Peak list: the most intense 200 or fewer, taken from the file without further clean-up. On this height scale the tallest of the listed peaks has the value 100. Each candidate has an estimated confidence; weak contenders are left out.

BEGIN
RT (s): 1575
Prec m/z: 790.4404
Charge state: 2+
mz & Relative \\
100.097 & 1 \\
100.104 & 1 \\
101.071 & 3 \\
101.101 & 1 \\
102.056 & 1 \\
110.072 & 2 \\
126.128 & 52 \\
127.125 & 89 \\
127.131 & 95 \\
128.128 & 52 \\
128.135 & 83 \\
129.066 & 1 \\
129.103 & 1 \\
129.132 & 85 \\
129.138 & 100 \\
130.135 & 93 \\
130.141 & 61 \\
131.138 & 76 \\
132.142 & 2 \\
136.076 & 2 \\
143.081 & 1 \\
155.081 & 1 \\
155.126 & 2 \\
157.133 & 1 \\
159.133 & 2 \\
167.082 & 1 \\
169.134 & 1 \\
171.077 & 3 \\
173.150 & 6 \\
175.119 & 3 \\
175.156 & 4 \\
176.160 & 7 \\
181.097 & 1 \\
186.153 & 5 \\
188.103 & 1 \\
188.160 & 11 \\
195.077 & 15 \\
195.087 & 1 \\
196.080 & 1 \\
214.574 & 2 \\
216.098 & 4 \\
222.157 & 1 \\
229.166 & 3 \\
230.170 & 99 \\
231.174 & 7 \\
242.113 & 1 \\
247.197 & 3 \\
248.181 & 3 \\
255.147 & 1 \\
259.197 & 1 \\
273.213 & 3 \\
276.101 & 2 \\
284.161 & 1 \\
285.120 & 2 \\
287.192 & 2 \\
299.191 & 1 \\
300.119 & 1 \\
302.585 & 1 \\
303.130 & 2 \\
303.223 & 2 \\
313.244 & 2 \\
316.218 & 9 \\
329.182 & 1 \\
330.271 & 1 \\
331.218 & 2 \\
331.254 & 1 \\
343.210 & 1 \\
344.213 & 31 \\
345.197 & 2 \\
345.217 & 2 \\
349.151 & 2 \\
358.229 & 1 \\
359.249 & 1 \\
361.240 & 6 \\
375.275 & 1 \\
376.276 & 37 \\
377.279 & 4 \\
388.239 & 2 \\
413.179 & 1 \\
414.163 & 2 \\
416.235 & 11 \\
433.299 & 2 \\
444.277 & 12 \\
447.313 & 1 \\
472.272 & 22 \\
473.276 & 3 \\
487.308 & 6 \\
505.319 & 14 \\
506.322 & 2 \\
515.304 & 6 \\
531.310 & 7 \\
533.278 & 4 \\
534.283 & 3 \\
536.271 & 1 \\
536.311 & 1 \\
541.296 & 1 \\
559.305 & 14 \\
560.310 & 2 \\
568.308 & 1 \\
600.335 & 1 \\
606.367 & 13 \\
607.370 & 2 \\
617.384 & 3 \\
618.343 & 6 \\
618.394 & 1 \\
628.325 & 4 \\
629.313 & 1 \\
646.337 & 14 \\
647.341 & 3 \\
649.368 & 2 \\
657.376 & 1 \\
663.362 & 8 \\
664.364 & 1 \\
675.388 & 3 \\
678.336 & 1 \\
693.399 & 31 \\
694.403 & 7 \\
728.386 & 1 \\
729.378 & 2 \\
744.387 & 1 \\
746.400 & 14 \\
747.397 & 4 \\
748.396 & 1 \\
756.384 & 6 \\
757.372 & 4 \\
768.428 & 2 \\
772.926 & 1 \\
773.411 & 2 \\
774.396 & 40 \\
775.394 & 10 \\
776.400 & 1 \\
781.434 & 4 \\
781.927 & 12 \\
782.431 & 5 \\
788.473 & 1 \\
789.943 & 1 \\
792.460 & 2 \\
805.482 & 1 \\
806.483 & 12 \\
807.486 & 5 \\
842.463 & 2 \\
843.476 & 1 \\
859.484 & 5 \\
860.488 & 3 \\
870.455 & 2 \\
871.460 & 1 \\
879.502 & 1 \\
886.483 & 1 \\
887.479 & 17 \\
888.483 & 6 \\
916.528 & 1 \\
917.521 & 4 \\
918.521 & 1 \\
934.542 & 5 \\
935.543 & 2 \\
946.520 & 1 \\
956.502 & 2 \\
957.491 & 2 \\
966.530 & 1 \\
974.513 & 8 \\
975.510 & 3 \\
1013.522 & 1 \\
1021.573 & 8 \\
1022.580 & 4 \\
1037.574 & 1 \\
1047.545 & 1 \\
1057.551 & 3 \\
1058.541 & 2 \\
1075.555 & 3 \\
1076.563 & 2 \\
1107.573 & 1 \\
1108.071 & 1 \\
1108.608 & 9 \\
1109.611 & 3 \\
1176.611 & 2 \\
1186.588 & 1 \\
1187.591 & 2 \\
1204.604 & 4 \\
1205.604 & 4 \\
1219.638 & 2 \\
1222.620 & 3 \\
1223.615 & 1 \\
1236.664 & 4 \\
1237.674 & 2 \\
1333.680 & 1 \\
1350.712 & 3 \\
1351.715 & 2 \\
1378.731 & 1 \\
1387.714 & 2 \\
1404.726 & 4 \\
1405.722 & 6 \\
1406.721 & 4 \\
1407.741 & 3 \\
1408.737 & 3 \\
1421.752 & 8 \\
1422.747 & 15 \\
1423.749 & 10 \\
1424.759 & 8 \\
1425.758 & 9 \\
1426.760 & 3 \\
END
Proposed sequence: (+229.16)-NQSSQISTEK(+229.16) (high)
Formula: C60[13C]8H116N16[15N]2O24 | Precursor error: +2.8 ppm | Explained intensity: 84% | Bond coverage: 9 of 9 | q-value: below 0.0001 | Source protein: Rho-associated protein kinase 2 (Rock2, P70336) | Protein positions: 547-556 | Protein's organism: Mus musculus | Residues whose order the peaks leave open: none
Peak identities: 101.071 is Imm-Q, 102.056 is Imm-E, 126.128 is reporter ion, 127.125 is reporter ion, 127.131 is reporter ion, 128.128 is reporter ion, 128.135 is reporter ion, 129.132 is reporter ion, 129.138 is reporter ion, 130.135 is reporter ion, 130.141 is reporter ion, 131.138 is reporter ion, 132.142 is reporter ion M+1, 188.103 is internal QS-28, 216.098 is internal QS, 230.170 is intact tag, 231.174 is intact tag M+1, 285.120 is internal QSS-18, 303.130 is internal QSS, 316.218 is a1, 329.182 is internal SQI, 344.213 is b1, 345.217 is b1 M+1, 359.249 is y1-17, 376.276 is y1, 377.279 is y1 M+1, 444.277 is a2, 472.272 is b2, 473.276 is b2 M+1, 487.308 is y2-18, 505.319 is y2, 506.322 is y2 M+1, 531.310 is a3, 541.296 is b3-18, 559.305 is b3, 560.310 is b3 M+1, 606.367 is y3, 607.370 is y3 M+1, 618.343 is a4, 628.325 is b4-18, 629.313 is b4-17, 646.337 is b4, 647.341 is b4 M+1, 675.388 is y4-18, 693.399 is y4, 694.403 is y4 M+1, 746.400 is a5, 747.397 is a5 M+1, 748.396 is a5 M+2, 756.384 is b5-18, 757.372 is b5-17, 774.396 is b5, 775.394 is b5 M+1, 776.400 is b5 M+2, 781.434 is parent-18(2+), 781.927 is parent-17(2+), 782.431 is parent-17(2+) M+1, 788.473 is y5-18, 806.483 is y5, 807.486 is y5 M+1, 859.484 is a6, 860.488 is a6 M+1, 870.455 is b6-17, 871.460 is b6-17 M+1, 887.479 is b6, 888.483 is b6 M+1, 916.528 is y6-18, 917.521 is y6-17, 918.521 is y6-17 M+1, 934.542 is y6, 935.543 is y6 M+1, 946.520 is a7, 956.502 is b7-18, 957.491 is b7-17, 974.513 is b7, 975.510 is b7 M+1, 1021.573 is y7, 1022.580 is y7 M+1, 1057.551 is b8-18, 1058.541 is b8-17, 1075.555 is b8, 1076.563 is b8 M+1, 1108.608 is y8, 1109.611 is y8 M+1, 1176.611 is a9, 1186.588 is b9-18, 1187.591 is b9-18 M+1, 1204.604 is b9, 1205.604 is b9 M+1, 1219.638 is y9-17, 1236.664 is y9, 1237.674 is y9 M+1

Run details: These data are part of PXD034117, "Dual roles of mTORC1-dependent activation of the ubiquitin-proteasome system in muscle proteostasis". The sample derives from Mus musculus. Sample conditions: material: skeletal muscle. Proteolysis: trypsin. For these measurements the instrument was Q Exactive HF.